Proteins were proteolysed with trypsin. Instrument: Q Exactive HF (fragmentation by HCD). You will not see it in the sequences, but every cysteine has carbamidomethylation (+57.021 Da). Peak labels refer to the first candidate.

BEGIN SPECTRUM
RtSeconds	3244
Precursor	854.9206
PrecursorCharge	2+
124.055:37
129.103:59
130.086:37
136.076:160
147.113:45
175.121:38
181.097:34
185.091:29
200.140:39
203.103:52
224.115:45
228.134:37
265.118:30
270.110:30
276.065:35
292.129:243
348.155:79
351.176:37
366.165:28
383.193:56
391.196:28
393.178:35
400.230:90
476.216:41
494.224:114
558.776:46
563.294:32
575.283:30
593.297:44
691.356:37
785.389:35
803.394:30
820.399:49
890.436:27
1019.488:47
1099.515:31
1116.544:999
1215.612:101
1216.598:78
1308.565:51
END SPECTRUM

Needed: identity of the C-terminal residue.
R, arginine.

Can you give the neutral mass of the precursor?
A neutral mass of 1707.827 Da follows from (m/z − 1.00728) × 2.

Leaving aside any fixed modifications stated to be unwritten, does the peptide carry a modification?
No, none.

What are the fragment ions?
175.121,y1+ +R
400.230,y3+ +PQ
563.294,y4+ +Y
691.356,y5+ +Q
820.399,y6+ +E
1019.488,y8+ +AQ
1116.544,y9+ +P
558.776,y9++
1215.612,y10+ +V
203.103,b2+ +TT
366.165,b3+ +Y
494.224,b4+ +Q
593.297,b5+ +V
1099.515,y9-NH3+
185.091,b2-H2O+
348.155,b3-H2O+
476.216,b4-H2O+
575.283,b5-H2O+
200.140,internal-QV-CO
228.134,internal-QV
265.118,internal-TY
292.129,internal-YQ
391.196,internal-YQV
393.178,internal-TYQ
136.076,Imm-Y

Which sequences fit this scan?
TTYQVPAQEQYPQR, very strong, 99%